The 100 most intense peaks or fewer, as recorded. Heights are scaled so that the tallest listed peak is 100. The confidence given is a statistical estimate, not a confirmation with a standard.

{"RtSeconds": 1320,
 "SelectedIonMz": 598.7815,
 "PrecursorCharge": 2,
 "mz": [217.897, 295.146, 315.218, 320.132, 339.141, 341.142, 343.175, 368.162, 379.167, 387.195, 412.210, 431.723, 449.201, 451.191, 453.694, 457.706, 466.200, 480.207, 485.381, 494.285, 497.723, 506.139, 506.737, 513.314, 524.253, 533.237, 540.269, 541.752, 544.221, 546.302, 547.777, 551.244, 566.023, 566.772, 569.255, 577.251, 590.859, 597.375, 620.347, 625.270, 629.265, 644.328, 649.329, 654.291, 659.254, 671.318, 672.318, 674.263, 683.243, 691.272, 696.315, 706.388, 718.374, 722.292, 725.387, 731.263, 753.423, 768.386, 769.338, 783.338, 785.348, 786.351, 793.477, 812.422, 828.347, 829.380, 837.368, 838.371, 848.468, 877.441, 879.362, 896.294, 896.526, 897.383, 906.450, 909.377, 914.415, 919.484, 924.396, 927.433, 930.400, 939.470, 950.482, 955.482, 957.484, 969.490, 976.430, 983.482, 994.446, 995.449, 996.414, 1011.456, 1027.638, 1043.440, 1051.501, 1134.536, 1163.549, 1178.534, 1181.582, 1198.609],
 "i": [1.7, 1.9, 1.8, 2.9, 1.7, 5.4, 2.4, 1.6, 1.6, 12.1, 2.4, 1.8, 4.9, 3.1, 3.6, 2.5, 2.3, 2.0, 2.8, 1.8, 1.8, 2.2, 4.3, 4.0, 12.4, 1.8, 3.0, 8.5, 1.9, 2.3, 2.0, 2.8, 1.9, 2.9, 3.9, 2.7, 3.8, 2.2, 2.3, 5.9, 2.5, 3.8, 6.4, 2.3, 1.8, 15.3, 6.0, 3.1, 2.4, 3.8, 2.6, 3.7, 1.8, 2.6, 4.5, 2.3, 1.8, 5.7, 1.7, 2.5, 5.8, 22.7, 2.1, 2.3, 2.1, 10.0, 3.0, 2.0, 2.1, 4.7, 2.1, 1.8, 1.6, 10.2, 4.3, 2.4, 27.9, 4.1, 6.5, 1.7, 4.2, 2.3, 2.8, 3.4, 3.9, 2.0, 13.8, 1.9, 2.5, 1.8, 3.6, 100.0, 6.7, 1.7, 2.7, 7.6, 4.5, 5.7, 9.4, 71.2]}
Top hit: GKGGSMHMYTK
Reliability: 0.60
Peak assignments: 387.195 is b5, 449.201 is y7++, 466.200 is b9-H2O++, 524.253 is y4-H2O, 786.351 is b8, 897.383 is y7, 1011.456 is y9

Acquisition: Taxonomy: Homo sapiens. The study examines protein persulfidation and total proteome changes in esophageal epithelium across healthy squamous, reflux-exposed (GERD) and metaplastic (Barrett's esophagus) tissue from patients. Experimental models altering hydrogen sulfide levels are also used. Conditions of this sample: material: esophageal biopsy. Cleavage enzyme: trypsin. What were the spectra measured on? timsTOF Pro 2.